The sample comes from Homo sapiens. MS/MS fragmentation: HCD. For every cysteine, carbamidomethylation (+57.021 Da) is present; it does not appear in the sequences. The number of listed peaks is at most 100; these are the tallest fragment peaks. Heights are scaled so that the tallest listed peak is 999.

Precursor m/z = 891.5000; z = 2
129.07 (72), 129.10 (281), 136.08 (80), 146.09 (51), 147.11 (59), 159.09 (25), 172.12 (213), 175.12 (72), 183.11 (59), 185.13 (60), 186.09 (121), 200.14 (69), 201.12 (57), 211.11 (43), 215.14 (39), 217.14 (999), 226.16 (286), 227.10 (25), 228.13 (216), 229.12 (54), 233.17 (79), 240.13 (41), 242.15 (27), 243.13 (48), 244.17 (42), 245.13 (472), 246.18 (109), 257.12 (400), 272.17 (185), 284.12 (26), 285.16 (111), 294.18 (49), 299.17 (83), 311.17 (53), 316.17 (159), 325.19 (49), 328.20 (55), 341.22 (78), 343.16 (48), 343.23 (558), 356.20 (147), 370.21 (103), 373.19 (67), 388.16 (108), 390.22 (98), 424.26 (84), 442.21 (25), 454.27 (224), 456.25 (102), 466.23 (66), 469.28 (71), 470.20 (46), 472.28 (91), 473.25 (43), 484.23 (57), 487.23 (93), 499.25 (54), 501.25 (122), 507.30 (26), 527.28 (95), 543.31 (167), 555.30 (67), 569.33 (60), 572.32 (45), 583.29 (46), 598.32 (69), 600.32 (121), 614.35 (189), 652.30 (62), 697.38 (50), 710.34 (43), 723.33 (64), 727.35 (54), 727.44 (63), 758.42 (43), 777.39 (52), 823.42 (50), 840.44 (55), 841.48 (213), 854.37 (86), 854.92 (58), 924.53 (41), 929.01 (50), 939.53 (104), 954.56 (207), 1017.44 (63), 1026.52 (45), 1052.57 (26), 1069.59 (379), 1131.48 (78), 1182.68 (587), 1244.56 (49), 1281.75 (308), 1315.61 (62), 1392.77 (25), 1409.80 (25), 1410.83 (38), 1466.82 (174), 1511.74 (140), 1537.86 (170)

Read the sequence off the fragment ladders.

The precursor appears at m/z 891.5000 with charge 2+; its neutral mass is 1780.985 Da.

With water plus a proton (19.018) as the starting point, the y ladder from the C-terminus reads:
y2 246.18: +227.16 = a gap that may be K + V (this step gives no order)
y3 343.23: +97.05 = P
y4 472.28: +129.05 = E
y5 543.31: +71.03 = A
y6 614.35: +71.04 = A
y8 841.48: +227.13 = a gap that may be A + R, or L/I + N, or Q + V (this step gives no order)
y9 954.56: +113.08 = L/I
y10 1069.59: +115.03 = D
y11 1182.68: +113.09 = L/I
y12 1281.75: +99.07 = V
y13 1409.80: +128.05 = Q
y14 1466.82: +57.02 = G
y15 1537.86: +71.04 = A
Remaining mass between the last y ion and MH+: 244.13 = a gap that may be F + P, or L/I + M (this step gives no order)

Reading the b ions from the N-terminus, with a proton (1.007) as the start:
b2 245.13: +244.12 = a gap that may be F + P, or L/I + M (this step gives no order)
b3 316.17: +71.04 = A
b4 373.19: +57.02 = G
b5 501.25: +128.06 = Q
b6 600.32: +99.07 = V

So far the sequence reads [gap 244.12]AGQVLDL[gap 227.13]AAEP[gap 227.16], with masses in place of the unread parts. Each L may be isoleucine.

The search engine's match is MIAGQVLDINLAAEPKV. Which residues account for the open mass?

244.12 Da is MI, whose residues add up to 244.125.
227.13 Da is NL, whose residues add up to 227.127.
227.16 Da is KV, whose residues add up to 227.163.
The whole peptide comes to 1780.976 Da, against 1780.985 measured.

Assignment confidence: very strong
Matched peaks:
internal AG	129.07
internal IA	185.13
internal GQ	186.09
internal QV-CO	200.14
internal LD-CO	201.12
a2	217.14
internal PK	226.16
internal EP	227.10
internal QV	228.13
internal LD	229.12
internal IAG	242.15
b2	245.13
y2	246.18
internal AGQ	257.12
internal GQV	285.16
internal NLA	299.17
b3	316.17
internal QVL	341.22
internal DIN	343.16
y3	343.23
internal AGQV	356.20
internal IAGQ	370.21
b4	373.19
y4-H2O	454.27
internal QVLD	456.25
y4	472.28
a5	473.25
b5-NH3	484.23
b5	501.25
y5	543.31
a6	572.32
b6-NH3	583.29
b6	600.32
y6	614.35
y8	841.48
y9	954.56
y10-NH3	1052.57
y10	1069.59
y11	1182.68
y12	1281.75
y13-NH3	1392.77
y13	1409.80
y14	1466.82
y15	1537.86